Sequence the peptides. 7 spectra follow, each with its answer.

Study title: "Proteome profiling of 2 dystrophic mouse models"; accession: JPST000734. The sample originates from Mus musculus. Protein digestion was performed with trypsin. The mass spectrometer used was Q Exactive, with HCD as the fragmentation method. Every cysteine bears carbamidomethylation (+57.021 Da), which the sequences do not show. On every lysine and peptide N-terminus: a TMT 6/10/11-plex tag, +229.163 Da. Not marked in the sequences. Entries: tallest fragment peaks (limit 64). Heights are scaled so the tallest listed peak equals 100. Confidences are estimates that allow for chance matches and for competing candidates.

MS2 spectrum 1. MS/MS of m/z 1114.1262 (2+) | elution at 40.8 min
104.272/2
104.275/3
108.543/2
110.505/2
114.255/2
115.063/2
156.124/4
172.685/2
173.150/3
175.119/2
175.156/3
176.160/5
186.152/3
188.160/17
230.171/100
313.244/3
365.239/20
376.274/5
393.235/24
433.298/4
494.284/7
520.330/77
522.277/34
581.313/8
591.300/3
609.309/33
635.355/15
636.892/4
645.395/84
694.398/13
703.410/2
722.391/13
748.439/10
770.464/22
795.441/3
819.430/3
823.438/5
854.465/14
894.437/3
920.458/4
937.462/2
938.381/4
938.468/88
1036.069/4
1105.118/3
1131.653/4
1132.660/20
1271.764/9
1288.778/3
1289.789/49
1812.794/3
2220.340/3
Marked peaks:
mz,ion
376.274,y1 +K
433.298,y2 +G
520.330,y3 +S
635.355,y4 +D
748.439,y5 +L
1289.789,y8 +PSK
645.395,y8^2
393.235,b1 +Y
522.277,b2 +E
609.309,b3 +S
722.391,b4 +L
823.438,b5 +T
938.468,b6 +D
854.465,b11^2
1271.764,y8-H2O
694.398,y9-NH3^2
591.300,b3-H2O
920.458,b6-H2O
365.239,a1
494.284,a2
581.313,a3
795.441,a5
1105.118,parent-H2O^2
770.464,int PSKLD
230.171,intact tag
Putative peptide: YESLTDPSKLDSGK
Est. probability: 99%

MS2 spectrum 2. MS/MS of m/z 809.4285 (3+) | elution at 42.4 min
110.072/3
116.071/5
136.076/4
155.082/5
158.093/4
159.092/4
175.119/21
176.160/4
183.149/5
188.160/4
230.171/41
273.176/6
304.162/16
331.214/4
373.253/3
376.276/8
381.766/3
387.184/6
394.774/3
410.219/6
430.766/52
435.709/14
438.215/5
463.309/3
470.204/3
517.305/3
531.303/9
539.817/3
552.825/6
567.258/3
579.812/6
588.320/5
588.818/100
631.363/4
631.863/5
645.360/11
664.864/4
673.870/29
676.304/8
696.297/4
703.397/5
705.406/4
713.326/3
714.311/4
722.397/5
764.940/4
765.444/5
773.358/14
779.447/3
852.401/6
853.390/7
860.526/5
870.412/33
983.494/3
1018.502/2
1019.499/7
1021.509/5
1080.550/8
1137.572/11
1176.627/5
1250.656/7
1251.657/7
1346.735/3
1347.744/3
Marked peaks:
mz,ion
175.119,y1 +R
304.162,y2 +E
676.304,y5 +GWE
773.358,y6 +P
387.184,y6^2
870.412,y7 +P
435.709,y7^2
983.494,y8 +L
1080.550,y9 +P
1137.572,y10 +G
1250.656,y11 +L
373.253,b3^2 +GKT
860.526,b4 +D
430.766,b4^2
531.303,b6^2 +SN
1176.627,b7 +D
588.818,b7^2
645.360,b8^2 +L
1346.735,b9 +G
673.870,b9^2
722.397,b10^2 +P
158.093,y1-NH3
852.401,y7-H2O
853.390,y7-NH3
579.812,b7-H2O^2
664.864,b9-H2O^2
155.082,int GP
438.215,int PPGW
470.204,int PGWE
567.258,int PPGWE
696.297,int PPGWEE
159.092,W immonium
230.171,intact tag
1251.657,y11 iso1
1347.744,b9 iso1
Putative peptide: GKTDSNDLGPLPPGWEER
Est. probability: 99%

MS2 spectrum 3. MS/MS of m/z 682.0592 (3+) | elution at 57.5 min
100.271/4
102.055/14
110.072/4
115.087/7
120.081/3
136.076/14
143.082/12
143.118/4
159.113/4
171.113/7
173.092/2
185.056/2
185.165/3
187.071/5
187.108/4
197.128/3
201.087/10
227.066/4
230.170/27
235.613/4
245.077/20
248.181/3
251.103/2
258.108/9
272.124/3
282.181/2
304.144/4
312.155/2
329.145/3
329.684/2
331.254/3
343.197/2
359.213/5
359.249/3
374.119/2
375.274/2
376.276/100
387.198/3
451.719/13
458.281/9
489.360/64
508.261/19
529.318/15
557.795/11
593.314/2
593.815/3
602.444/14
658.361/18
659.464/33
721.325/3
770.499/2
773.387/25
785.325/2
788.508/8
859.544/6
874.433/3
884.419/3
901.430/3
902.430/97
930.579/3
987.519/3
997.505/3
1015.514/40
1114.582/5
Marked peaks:
mz,ion
376.276,y1 +K
489.360,y2 +L
602.444,y3 +L
659.464,y4 +G
788.508,y5 +E
859.544,y6 +A
930.579,y7 +A
359.213,b1 +E
458.281,b2 +V
529.318,b3 +A
658.361,b4 +E
773.387,b5 +D
902.430,b6 +E
1015.514,b7 +L
1114.582,b8 +V
359.249,y1-NH3
770.499,y5-H2O
884.419,b6-H2O
997.505,b7-H2O
874.433,a6
987.519,a7
115.087,int AA-CO
143.082,int AA
143.118,int VA-CO
171.113,int VA
173.092,int AE-CO
187.071,int EG
201.087,int AE
227.066,int ED-H2O
245.077,int ED
258.108,int AEG
272.124,int AAE
329.145,int AAEG
374.119,int EDE
102.055,E immonium
230.170,intact tag
Putative peptide: EVAEDELVAAEGLLK
Est. probability: 99%

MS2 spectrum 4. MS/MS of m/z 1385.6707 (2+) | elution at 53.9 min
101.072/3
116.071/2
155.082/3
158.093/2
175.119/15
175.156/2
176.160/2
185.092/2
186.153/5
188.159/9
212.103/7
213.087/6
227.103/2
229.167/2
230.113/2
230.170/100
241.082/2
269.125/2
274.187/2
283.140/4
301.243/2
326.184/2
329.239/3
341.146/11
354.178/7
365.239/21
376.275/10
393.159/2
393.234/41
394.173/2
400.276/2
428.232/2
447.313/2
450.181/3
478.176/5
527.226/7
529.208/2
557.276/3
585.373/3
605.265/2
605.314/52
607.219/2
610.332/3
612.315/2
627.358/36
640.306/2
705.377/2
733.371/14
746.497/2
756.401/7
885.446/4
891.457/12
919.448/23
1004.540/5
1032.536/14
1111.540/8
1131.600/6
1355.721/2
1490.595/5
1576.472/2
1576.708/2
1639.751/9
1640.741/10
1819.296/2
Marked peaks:
mz,ion
175.119,y1 +R
274.187,y2 +V
627.358,y7
756.401,y8 +E
885.446,y9 +E
1111.540,y11 +PE
1639.751,y17
393.234,b1 +Y
605.314,b3 +PD
733.371,b4 +Q
919.448,b5 +W
1032.536,b6 +I
1131.600,b7 +V
158.093,y1-NH3
610.332,y7-NH3
365.239,a1
705.377,a4
891.457,a5
1004.540,a6
155.082,int PG
185.092,int PD-CO
212.103,int PGG
213.087,int PD
227.103,int EP
269.125,int PGGG
283.140,int PGGA
341.146,int PDQ
354.178,int PGGAA
428.232,int QWI
527.226,int PDQW
529.208,int PGGGME
640.306,int PDQWI
101.072,Q immonium
230.170,intact tag
1640.741,y17 iso1
Putative peptide: YPDQWIVPGGGMEPEEEPGGAAVR
Est. probability: 99%

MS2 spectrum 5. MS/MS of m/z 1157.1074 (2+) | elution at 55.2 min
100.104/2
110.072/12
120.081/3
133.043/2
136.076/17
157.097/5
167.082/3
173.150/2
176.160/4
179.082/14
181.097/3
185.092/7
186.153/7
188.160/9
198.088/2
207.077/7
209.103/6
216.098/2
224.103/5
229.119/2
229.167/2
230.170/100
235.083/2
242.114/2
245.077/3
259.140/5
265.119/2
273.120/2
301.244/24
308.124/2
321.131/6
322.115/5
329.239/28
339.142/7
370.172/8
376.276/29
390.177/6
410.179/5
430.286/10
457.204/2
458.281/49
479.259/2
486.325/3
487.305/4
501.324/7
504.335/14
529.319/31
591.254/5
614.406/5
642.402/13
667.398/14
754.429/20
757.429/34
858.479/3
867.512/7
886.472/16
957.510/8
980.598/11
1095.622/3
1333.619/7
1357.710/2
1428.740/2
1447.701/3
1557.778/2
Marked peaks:
mz,ion
376.276,y1 +K
504.335,y2 +Q
667.398,y3 +Y
754.429,y4 +S
867.512,y5 +L
980.598,y6 +L
1095.622,y7 +D
329.239,b1 +V
458.281,b2 +E
529.319,b3 +A
642.402,b4 +L
757.429,b5 +D
886.472,b6 +E
957.510,b7 +A
1333.619,b10 +CTD
486.325,y2-H2O
487.305,y2-NH3
301.244,a1
430.286,a2
501.324,a3
614.406,a4
858.479,a6
229.119,int LD
245.077,int DE
133.043,C(cam) immonium
136.076,Y immonium
230.170,intact tag
Putative peptide: VEALDEACTDLLSYQK
Est. probability: 99%

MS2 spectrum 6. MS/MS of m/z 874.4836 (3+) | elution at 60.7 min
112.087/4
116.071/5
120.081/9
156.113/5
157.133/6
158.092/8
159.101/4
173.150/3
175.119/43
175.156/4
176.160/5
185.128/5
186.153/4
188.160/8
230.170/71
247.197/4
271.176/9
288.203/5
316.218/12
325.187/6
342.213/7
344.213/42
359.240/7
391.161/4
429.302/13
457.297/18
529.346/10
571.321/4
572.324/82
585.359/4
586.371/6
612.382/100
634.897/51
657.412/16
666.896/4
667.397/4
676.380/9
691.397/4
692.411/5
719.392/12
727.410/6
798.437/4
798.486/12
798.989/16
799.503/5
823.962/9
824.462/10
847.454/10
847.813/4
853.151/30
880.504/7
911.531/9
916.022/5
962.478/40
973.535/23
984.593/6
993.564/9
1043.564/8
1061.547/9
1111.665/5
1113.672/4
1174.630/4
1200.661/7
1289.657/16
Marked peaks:
mz,ion
175.119,y1 +R
288.203,y2 +I
359.240,y3 +A
529.346,y5 +GI
676.380,y6 +M(+15.99)
666.896,y10^2
344.213,b1 +N
457.297,b2 +L
572.324,b3 +D
719.392,b4 +F
847.454,b5 +Q
962.478,b6 +D
1061.547,b7 +V
1174.630,b8 +L
1289.657,b9 +D
823.962,b10^2 +K
880.504,b11^2 +L
916.022,b12^2 +A
973.535,b13^2 +D
158.092,y1-NH3
271.176,y2-NH3
342.213,y3-NH3
612.382,y6-CH4SO
727.410,y7-CH4SO
911.531,y9-CH4SO
634.897,y10-CH4SO^2
316.218,a1
429.302,a2
691.397,a4
853.151,parent-CH4SO^3
157.133,int LA-CO
185.128,int LA
391.161,int DFQ
657.412,int DKLA
112.087,R-NH3 immonium
120.081,F immonium
230.170,intact tag
667.397,y10^2 iso1
824.462,b10^2 iso1
Putative peptide: NLDFQDVLDKLADM(+15.99)GIAIR
Est. probability: 99%

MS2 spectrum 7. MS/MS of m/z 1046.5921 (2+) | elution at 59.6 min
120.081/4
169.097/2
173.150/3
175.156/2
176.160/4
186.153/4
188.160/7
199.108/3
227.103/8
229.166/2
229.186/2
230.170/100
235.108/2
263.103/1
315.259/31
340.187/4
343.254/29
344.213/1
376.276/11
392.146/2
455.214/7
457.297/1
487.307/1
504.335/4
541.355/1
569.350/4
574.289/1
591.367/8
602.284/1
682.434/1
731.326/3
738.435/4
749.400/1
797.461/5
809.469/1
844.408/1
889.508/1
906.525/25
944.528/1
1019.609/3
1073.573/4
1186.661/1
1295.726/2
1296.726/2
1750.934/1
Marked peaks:
mz,ion
376.276,y1 +K
504.335,y2 +Q
591.367,y3 +S
738.435,y4 +F
809.469,y5 +A
906.525,y6 +P
1019.609,y7 +I
1295.726,y9 +FE
343.254,b1 +I
569.350,b3 +PE
682.434,b4 +L
797.461,b5 +D
944.528,b6 +F
1073.573,b7 +E
1186.661,b8 +I
487.307,y2-NH3
315.259,a1
541.355,a3
169.097,int PA
199.108,int PE-CO
227.103,int PE
235.108,int FS
263.103,int DF
340.187,int PEL
392.146,int DFE
455.214,int PELD
602.284,int PELDF
731.326,int PELDFE
120.081,F immonium
230.170,intact tag
1296.726,y9 iso1
Putative peptide: IPELDFEIPAFSQK
Est. probability: 99%